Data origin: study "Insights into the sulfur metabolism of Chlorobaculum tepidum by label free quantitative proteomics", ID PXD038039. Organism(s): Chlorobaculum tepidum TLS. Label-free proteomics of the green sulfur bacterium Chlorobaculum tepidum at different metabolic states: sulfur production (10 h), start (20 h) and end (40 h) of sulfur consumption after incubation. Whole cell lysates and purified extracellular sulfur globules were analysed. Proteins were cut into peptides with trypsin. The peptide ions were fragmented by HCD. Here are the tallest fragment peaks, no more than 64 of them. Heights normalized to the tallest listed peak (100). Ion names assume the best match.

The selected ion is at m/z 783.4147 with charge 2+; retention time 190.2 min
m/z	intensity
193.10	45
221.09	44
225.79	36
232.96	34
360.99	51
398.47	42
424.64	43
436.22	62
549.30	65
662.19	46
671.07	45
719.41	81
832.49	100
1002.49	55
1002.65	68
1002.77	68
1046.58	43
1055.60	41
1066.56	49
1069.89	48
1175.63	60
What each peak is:
ion	m/z
y3	436.22
y4	549.30
y6	719.41
y7	832.49
y9	1046.58
y10	1175.63
b2	221.09
a2	193.10
Assignment: GYGIEDVIGLLW[+15.9949]SK
Est. probability: 0.75
Observed mass: 1564.815 Da